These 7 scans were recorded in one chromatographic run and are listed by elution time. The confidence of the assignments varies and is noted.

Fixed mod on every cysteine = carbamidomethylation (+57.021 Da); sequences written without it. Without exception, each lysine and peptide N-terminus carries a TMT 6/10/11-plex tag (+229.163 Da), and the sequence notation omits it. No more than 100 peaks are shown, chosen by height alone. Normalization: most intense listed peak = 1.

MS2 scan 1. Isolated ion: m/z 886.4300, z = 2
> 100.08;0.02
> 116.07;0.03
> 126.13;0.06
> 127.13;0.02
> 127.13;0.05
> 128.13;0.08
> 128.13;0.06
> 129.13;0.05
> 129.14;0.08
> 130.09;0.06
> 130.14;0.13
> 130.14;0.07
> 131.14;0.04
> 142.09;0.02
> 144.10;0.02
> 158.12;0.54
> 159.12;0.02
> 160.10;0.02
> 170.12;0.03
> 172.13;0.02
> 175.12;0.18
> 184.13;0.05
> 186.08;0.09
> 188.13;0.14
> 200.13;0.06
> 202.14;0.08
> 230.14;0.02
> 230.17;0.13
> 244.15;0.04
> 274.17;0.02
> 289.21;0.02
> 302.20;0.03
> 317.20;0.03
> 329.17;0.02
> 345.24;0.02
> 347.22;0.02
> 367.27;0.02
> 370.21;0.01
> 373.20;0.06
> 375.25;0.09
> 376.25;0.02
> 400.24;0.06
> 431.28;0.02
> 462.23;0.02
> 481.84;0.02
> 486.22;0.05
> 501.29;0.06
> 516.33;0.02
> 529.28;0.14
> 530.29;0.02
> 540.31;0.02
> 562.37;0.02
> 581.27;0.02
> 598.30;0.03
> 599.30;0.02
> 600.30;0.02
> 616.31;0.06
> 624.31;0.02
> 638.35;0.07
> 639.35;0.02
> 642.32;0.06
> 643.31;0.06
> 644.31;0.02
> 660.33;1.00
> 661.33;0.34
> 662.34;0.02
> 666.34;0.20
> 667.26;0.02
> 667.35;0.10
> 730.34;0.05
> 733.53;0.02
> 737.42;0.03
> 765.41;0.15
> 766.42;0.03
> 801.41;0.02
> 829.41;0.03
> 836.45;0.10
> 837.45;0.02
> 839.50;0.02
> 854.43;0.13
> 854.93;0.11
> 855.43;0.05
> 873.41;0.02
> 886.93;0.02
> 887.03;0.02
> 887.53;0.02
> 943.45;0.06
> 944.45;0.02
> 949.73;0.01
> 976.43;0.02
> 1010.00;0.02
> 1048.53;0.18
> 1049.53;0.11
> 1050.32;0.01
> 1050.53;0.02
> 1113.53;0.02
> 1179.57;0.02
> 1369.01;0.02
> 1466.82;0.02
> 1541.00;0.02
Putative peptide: SM[Oxidation]EHVAPDPTGTER (0.99)
PTMs: oxidation on M2; Calculated monoisotopic mass: 1770.8410 Da; Backbone bonds with an ion: 7 of 13; Stretches of unproven order: M2-E3, A6-D8, P9-T10, G11-E13
Peak annotations: 175.12 [y1+ +R], 462.23 [y4+ +GTE], 660.33 [y6+ +PT], 943.45 [y9+ +APD], 1179.57 [y11+ +HV], 317.20 [b1+ +S], 730.34 [b4+ +M[Oxidation]EH], 829.41 [b5+ +V], 642.32 [y6-H2O+], 643.31 [y6-NH3+], 400.24 [b2-CH4SO+], 529.28 [b3-CH4SO+], 666.34 [b4-CH4SO+], 765.41 [b5-CH4SO+], 836.45 [b6-CH4SO+], 1048.53 [b8-CH4SO+], 289.21 [a1+], 801.41 [a5+], 854.43 [parent-CH4SO++], 486.22 [internal PTGTE], 230.17 [tag ion], 126.13 [reporter], 127.13 [reporter], 127.13 [reporter], 128.13 [reporter], 128.13 [reporter], 129.13 [reporter], 129.14 [reporter], 130.14 [reporter], 130.14 [reporter], 131.14 [reporter], 530.29 [b3-CH4SO+ M+1], 661.33 [y6+ M+1], 662.34 [y6+ M+2], 667.35 [b4-CH4SO+ M+1], 766.42 [b5-CH4SO+ M+1], 837.45 [b6-CH4SO+ M+1], 854.93 [parent-CH4SO++ M+1], 855.43 [parent-CH4SO++ M+2], 944.45 [y9+ M+1], 1049.53 [b8-CH4SO+ M+1], 1050.53 [b8-CH4SO+ M+2]

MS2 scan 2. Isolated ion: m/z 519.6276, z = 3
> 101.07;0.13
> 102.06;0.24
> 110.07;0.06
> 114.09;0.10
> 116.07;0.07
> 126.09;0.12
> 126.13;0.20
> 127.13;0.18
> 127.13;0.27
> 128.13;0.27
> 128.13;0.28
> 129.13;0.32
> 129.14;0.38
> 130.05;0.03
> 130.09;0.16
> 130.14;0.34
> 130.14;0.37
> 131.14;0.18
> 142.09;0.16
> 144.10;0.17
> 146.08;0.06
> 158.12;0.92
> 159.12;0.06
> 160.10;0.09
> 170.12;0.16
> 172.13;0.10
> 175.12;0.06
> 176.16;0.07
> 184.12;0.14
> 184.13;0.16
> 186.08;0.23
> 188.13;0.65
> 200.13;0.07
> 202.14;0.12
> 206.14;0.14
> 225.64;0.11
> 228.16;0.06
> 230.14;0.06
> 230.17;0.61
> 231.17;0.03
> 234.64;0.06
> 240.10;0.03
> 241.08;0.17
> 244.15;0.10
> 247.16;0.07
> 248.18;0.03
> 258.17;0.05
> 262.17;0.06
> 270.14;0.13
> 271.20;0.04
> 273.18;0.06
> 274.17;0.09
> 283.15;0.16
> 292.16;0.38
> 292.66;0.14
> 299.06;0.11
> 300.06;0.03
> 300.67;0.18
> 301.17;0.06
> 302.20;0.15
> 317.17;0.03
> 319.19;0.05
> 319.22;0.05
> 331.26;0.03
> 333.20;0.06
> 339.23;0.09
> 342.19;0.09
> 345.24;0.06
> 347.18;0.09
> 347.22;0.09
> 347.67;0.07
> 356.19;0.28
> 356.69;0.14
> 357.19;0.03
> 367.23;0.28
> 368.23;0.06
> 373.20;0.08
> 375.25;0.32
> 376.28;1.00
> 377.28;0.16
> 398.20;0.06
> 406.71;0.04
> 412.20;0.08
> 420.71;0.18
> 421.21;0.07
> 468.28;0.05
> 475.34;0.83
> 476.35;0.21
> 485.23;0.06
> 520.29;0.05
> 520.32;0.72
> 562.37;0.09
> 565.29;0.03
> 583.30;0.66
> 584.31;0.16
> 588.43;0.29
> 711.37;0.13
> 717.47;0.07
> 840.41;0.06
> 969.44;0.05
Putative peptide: HTDQEELVK (0.99)
PTMs: only the fixed ones; Calculated monoisotopic mass: 1555.8612 Da; Backbone bonds with an ion: 8 of 8; Stretches of unproven order: none
Peak annotations: 376.28 [y1+ +K], 475.34 [y2+ +V], 588.43 [y3+ +L], 717.47 [y4+ +E], 367.23 [b1+ +H], 184.12 [b1++], 468.28 [b2+ +T], 234.64 [b2++], 583.30 [b3+ +D], 292.16 [b3++], 711.37 [b4+ +Q], 356.19 [b4++], 840.41 [b5+ +E], 420.71 [b5++], 969.44 [b6+ +E], 485.23 [b6++], 225.64 [b2-H2O++], 565.29 [b3-H2O+], 283.15 [b3-H2O++], 347.18 [b4-H2O++], 347.67 [b4-NH3++], 412.20 [b5-NH3++], 339.23 [a1+], 101.07 [imm Q], 102.06 [imm E], 110.07 [imm H], 230.17 [tag ion], 126.13 [reporter], 127.13 [reporter], 127.13 [reporter], 128.13 [reporter], 128.13 [reporter], 129.13 [reporter], 129.14 [reporter], 130.14 [reporter], 130.14 [reporter], 131.14 [reporter], 231.17 [tag ion M+1], 292.66 [b3++ M+1], 356.69 [b4++ M+1], 357.19 [b4++ M+2], 368.23 [b1+ M+1], 377.28 [y1+ M+1], 421.21 [b5++ M+1], 476.35 [y2+ M+1], 584.31 [b3+ M+1]

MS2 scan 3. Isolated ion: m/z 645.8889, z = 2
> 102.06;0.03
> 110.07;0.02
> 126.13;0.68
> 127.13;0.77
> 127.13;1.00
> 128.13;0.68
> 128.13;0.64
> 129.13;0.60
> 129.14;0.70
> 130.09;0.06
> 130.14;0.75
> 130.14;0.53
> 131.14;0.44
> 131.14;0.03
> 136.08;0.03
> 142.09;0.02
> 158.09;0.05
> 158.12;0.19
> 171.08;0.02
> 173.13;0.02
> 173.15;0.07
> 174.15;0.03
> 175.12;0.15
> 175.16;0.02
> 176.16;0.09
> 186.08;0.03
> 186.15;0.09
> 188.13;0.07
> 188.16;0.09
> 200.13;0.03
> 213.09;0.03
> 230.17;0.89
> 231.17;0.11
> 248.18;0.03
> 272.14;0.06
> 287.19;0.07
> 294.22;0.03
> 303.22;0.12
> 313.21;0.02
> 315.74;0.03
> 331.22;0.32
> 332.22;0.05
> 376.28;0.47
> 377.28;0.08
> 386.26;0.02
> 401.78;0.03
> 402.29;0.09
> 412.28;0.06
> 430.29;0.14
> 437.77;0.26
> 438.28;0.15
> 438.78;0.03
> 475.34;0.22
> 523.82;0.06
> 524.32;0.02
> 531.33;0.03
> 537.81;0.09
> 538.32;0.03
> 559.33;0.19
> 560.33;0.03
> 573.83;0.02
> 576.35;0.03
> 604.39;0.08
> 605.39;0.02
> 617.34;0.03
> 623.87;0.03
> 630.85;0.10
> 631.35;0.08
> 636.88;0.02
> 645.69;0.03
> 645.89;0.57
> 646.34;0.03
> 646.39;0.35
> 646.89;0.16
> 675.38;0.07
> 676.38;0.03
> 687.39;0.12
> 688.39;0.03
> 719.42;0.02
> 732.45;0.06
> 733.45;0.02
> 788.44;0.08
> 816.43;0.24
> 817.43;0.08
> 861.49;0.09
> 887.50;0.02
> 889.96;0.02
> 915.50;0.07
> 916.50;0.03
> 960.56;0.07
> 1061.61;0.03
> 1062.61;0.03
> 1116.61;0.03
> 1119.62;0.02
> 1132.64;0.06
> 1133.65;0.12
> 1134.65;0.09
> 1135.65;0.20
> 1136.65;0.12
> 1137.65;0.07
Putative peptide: TVEQEVK (0.99)
PTMs: only the fixed ones; Calculated monoisotopic mass: 1289.7597 Da; Backbone bonds with an ion: 6 of 6; Stretches of unproven order: none
Peak annotations: 376.28 [y1+ +K], 475.34 [y2+ +V], 604.39 [y3+ +E], 732.45 [y4+ +Q], 861.49 [y5+ +E], 960.56 [y6+ +V], 331.22 [b1+ +T], 430.29 [b2+ +V], 559.33 [b3+ +E], 687.39 [b4+ +Q], 816.43 [b5+ +E], 915.50 [b6+ +V], 412.28 [b2-H2O+], 303.22 [a1+], 402.29 [a2+], 531.33 [a3+], 788.44 [a5+], 887.50 [a6+], 636.88 [parent-H2O++], 645.89 [parent++], 102.06 [imm E], 230.17 [tag ion], 126.13 [reporter], 127.13 [reporter], 127.13 [reporter], 128.13 [reporter], 128.13 [reporter], 129.13 [reporter], 129.14 [reporter], 130.14 [reporter], 130.14 [reporter], 131.14 [reporter], 131.14 [reporter], 231.17 [tag ion M+1], 332.22 [b1+ M+1], 377.28 [y1+ M+1], 560.33 [b3+ M+1], 605.39 [y3+ M+1], 646.39 [parent++ M+1], 646.89 [parent++ M+2], 688.39 [b4+ M+1], 733.45 [y4+ M+1], 817.43 [b5+ M+1], 916.50 [b6+ M+1]

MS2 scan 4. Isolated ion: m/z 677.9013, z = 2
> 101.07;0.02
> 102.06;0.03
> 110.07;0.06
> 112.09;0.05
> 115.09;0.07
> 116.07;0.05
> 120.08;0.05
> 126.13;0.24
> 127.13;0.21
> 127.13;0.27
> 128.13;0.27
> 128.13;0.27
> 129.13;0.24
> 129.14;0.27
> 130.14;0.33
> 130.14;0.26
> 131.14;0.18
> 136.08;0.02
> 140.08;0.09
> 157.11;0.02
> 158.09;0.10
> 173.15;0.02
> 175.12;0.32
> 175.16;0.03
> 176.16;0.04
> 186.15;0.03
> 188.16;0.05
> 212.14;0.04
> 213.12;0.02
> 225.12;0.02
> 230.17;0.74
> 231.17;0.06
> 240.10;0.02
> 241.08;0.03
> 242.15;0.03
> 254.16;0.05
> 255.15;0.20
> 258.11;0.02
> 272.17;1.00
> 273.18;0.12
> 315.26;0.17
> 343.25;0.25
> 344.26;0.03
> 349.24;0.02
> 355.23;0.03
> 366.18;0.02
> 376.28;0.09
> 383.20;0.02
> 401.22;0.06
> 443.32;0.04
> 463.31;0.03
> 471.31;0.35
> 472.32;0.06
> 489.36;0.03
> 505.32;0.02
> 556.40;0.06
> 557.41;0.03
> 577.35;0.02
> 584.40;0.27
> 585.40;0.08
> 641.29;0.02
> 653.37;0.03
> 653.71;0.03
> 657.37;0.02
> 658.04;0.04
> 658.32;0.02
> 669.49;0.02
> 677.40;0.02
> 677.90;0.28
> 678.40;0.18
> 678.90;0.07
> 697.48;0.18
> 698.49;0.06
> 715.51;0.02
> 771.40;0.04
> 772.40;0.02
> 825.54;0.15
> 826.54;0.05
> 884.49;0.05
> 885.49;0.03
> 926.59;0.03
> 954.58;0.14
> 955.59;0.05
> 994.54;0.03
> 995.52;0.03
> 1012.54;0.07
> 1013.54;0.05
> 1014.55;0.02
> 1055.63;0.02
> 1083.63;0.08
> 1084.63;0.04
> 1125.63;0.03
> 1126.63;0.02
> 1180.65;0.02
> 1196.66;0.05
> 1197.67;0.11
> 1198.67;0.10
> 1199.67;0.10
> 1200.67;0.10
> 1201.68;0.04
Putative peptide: IQLLQEEPR (0.99)
PTMs: only the fixed ones; Calculated monoisotopic mass: 1353.7819 Da; Backbone bonds with an ion: 8 of 8; Stretches of unproven order: none
Peak annotations: 175.12 [y1+ +R], 272.17 [y2+ +P], 401.22 [y3+ +E], 658.32 [y5+ +QE], 771.40 [y6+ +L], 884.49 [y7+ +L], 1012.54 [y8+ +Q], 343.25 [b1+ +I], 471.31 [b2+ +Q], 584.40 [b3+ +L], 697.48 [b4+ +L], 825.54 [b5+ +Q], 954.58 [b6+ +E], 1083.63 [b7+ +E], 157.11 [y1-H2O+], 158.09 [y1-NH3+], 254.16 [y2-H2O+], 255.15 [y2-NH3+], 383.20 [y3-H2O+], 641.29 [y5-NH3+], 994.54 [y8-H2O+], 995.52 [y8-NH3+], 315.26 [a1+], 443.32 [a2+], 556.40 [a3+], 669.49 [a4+], 926.59 [a6+], 1055.63 [a7+], 677.90 [parent++], 240.10 [internal QE-H2O], 242.15 [internal QL], 258.11 [internal QE], 355.23 [internal QLL], 101.07 [imm Q], 102.06 [imm E], 112.09 [imm R-NH3], 230.17 [tag ion], 126.13 [reporter], 127.13 [reporter], 127.13 [reporter], 128.13 [reporter], 128.13 [reporter], 129.13 [reporter], 129.14 [reporter], 130.14 [reporter], 130.14 [reporter], 131.14 [reporter], 231.17 [tag ion M+1], 273.18 [y2+ M+1], 344.26 [b1+ M+1], 472.32 [b2+ M+1], 557.41 [a3+ M+1], 585.40 [b3+ M+1], 678.40 [parent++ M+1], 678.90 [parent++ M+2], 698.49 [b4+ M+1], 772.40 [y6+ M+1], 826.54 [b5+ M+1], 885.49 [y7+ M+1], 955.59 [b6+ M+1], 1013.54 [y8+ M+1], 1014.55 [y8+ M+2], 1084.63 [b7+ M+1]

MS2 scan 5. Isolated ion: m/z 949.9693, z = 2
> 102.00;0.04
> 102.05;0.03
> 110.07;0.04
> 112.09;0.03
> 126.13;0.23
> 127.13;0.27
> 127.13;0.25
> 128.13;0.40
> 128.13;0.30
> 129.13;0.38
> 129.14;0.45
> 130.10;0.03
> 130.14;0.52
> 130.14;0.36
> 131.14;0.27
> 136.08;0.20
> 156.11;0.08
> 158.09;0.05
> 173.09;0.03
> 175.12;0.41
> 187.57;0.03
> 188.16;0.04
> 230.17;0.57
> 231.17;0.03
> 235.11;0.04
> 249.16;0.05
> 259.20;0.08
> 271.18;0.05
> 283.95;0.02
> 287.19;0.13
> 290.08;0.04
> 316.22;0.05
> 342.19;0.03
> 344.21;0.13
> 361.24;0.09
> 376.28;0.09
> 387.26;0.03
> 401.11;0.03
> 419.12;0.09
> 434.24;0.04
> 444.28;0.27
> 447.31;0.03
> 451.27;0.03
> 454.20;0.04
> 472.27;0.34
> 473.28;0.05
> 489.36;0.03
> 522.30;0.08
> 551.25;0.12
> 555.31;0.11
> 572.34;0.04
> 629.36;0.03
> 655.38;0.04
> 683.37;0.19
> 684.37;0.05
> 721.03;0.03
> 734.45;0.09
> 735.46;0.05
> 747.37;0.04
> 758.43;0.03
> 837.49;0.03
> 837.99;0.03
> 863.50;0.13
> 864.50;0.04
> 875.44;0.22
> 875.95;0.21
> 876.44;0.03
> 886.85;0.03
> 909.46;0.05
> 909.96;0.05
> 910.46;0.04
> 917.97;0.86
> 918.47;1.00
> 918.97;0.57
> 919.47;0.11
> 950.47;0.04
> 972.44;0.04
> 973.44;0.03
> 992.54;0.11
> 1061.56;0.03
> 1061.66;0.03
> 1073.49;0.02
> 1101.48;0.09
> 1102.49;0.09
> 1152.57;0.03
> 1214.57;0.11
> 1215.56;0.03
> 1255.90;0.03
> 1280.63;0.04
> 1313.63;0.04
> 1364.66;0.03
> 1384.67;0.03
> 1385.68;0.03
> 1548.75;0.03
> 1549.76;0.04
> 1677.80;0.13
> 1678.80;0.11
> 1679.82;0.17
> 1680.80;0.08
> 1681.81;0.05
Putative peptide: GGQM[Oxidation]QCEELVAYLR (0.99)
PTMs: oxidation on M4; Calculated monoisotopic mass: 1897.9229 Da; Backbone bonds with an ion: 11 of 13; Stretches of unproven order: L9-V10, Y12-L13
Peak annotations: 175.12 [y1+ +R], 451.27 [y3+ +YL], 522.30 [y4+ +A], 734.45 [y6+ +LV], 863.50 [y7+ +E], 992.54 [y8+ +E], 1152.57 [y9+ +C], 1280.63 [y10+ +Q], 287.19 [b1+ +G], 344.21 [b2+ +G], 472.27 [b3+ +Q], 747.37 [b5+ +M[Oxidation]Q], 158.09 [y1-NH3+], 271.18 [y2-NH3+], 434.24 [y3-NH3+], 1548.75 [y13-CH4SO+], 555.31 [b4-CH4SO+], 683.37 [b5-CH4SO+], 972.44 [b7-CH4SO+], 1101.48 [b8-CH4SO+], 1214.57 [b9-CH4SO+], 1313.63 [b10-CH4SO+], 1384.67 [b11-CH4SO+], 259.20 [a1+], 316.22 [a2+], 444.28 [a3+], 917.97 [parent-CH4SO++], 401.11 [internal CEE-H2O], 419.12 [internal CEE], 112.09 [imm R-NH3], 136.08 [imm Y], 230.17 [tag ion], 126.13 [reporter], 127.13 [reporter], 127.13 [reporter], 128.13 [reporter], 128.13 [reporter], 129.13 [reporter], 129.14 [reporter], 130.14 [reporter], 130.14 [reporter], 131.14 [reporter], 231.17 [tag ion M+1], 473.28 [b3+ M+1], 684.37 [b5-CH4SO+ M+1], 735.46 [y6+ M+1], 864.50 [y7+ M+1], 918.47 [parent-CH4SO++ M+1], 918.97 [parent-CH4SO++ M+2], 919.47 [parent-CH4SO++ M+3], 973.44 [b7-CH4SO+ M+1], 1102.49 [b8-CH4SO+ M+1], 1385.68 [b11-CH4SO+ M+1], 1549.76 [y13-CH4SO+ M+1]

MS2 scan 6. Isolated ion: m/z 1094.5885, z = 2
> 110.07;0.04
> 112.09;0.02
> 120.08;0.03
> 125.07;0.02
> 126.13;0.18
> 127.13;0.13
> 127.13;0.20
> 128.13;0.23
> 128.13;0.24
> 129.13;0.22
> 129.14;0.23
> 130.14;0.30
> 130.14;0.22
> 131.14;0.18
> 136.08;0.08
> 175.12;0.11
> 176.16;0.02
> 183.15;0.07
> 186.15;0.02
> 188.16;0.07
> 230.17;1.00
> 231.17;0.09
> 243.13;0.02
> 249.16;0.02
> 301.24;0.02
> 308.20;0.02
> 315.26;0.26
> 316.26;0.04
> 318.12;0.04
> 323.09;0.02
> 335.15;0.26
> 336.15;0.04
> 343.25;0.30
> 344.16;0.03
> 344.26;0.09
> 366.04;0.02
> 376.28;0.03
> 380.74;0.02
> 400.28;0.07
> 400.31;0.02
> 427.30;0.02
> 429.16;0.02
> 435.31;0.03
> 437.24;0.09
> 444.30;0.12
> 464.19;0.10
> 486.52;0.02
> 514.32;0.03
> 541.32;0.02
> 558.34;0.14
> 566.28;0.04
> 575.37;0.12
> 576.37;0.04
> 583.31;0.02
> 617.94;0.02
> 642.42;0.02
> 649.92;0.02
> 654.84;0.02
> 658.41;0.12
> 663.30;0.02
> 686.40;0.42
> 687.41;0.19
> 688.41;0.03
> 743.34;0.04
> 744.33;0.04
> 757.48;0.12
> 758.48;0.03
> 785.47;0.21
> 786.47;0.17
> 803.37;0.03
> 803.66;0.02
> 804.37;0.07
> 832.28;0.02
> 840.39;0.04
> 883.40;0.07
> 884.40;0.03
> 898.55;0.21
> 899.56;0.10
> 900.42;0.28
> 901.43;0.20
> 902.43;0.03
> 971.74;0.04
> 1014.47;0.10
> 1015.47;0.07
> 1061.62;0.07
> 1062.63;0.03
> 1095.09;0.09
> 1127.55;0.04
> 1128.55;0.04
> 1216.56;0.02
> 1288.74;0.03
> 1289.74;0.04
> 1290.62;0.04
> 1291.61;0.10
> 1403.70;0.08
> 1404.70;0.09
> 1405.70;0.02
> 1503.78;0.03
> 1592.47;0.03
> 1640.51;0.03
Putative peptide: ITNQVIYLNPPIEECR (0.99)
PTMs: only the fixed ones; Calculated monoisotopic mass: 2187.1561 Da; Backbone bonds with an ion: 13 of 15; Stretches of unproven order: P11-E13
Peak annotations: 175.12 [y1+ +R], 335.15 [y2+ +C], 464.19 [y3+ +E], 803.37 [y6+ +PIE], 900.42 [y7+ +P], 1014.47 [y8+ +N], 1127.55 [y9+ +L], 1290.62 [y10+ +Y], 1403.70 [y11+ +I], 343.25 [b1+ +I], 444.30 [b2+ +T], 558.34 [b3+ +N], 686.40 [b4+ +Q], 785.47 [b5+ +V], 898.55 [b6+ +I], 1061.62 [b7+ +Y], 1288.74 [b9+ +LN], 318.12 [y2-NH3+], 883.40 [y7-NH3+], 541.32 [b3-NH3+], 315.26 [a1+], 658.41 [a4+], 757.48 [a5+], 243.13 [internal IE], 308.20 [internal PPI], 344.16 [internal TNQ], 437.24 [internal PPIE], 566.28 [internal PPIEE], 112.09 [imm R-NH3], 136.08 [imm Y], 230.17 [tag ion], 126.13 [reporter], 127.13 [reporter], 127.13 [reporter], 128.13 [reporter], 128.13 [reporter], 129.13 [reporter], 129.14 [reporter], 130.14 [reporter], 130.14 [reporter], 131.14 [reporter], 231.17 [tag ion M+1], 316.26 [a1+ M+1], 336.15 [y2+ M+1], 344.26 [b1+ M+1], 687.41 [b4+ M+1], 688.41 [b4+ M+2], 758.48 [a5+ M+1], 786.47 [b5+ M+1], 884.40 [y7-NH3+ M+1], 899.56 [b6+ M+1], 901.43 [y7+ M+1], 902.43 [y7+ M+2], 1015.47 [y8+ M+1], 1062.63 [b7+ M+1], 1128.55 [y9+ M+1], 1289.74 [b9+ M+1], 1404.70 [y11+ M+1], 1405.70 [y11+ M+2]

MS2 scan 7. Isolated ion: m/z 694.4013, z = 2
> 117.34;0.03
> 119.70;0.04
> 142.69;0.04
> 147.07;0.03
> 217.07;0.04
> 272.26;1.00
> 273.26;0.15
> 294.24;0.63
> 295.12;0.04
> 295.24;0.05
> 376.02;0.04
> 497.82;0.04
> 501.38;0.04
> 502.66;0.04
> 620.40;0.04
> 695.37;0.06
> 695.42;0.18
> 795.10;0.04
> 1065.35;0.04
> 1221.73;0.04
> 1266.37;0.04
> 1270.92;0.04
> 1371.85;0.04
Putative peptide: no reliable match

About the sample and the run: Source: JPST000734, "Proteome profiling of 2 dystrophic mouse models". The sample material stems from Mus musculus. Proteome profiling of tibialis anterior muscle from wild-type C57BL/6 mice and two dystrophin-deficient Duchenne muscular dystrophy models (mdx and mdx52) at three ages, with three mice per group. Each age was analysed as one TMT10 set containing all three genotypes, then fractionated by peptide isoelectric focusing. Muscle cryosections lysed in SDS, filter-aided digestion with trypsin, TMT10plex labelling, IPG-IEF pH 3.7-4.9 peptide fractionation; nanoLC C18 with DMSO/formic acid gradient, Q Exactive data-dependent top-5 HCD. The sample: strain: C57BL/6 background; material: tibialis anterior muscle; health: mixed: healthy and Duchenne muscular dystrophy models; time: 80 weeks of age; multiplexed genotypes: wild type, mdx, mdx52 (3 mice each); fraction: IEF fraction 53. Proteins were subjected to digestion with trypsin. Fragmentation: HCD; instrument: Q Exactive.